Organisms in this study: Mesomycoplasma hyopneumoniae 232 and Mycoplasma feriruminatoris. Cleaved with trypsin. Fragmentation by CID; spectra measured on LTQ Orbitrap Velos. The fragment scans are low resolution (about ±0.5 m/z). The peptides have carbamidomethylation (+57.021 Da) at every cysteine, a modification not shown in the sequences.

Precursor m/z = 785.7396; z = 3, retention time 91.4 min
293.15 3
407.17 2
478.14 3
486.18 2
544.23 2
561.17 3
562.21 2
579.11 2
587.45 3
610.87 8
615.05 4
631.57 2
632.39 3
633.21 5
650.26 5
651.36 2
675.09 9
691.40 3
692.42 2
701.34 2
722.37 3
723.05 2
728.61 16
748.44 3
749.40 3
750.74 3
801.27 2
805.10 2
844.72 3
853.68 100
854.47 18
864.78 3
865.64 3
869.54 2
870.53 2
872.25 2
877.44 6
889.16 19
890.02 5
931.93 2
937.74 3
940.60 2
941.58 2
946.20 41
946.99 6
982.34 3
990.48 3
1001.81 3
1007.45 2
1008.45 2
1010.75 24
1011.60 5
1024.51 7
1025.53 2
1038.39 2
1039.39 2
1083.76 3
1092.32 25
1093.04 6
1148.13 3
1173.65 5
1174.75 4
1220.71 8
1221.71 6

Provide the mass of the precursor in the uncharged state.
M = (m/z − 1.00728) × 3 = 2354.197 Da.

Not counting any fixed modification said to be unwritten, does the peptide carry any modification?
The answer is no.

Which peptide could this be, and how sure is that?
ATYENAPIFKPVFWNTVTEK 99%

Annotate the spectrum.
691.40  y6
877.44  y7
1024.51  y8
1220.71  y10
610.87  y10 2+
675.09  y11 2+
748.44  y12 2+
853.68  y14 2+
889.16  y15 2+
946.20  y16 2+
1010.75  y17 2+
1092.32  y18 2+
728.61  y18 3+
650.26  b6
940.60  b16 2+
561.17  b5-H2O
633.21  b6-NH3
651.36  b6 isotope
1025.53  y8 isotope
1221.71  y10 isotope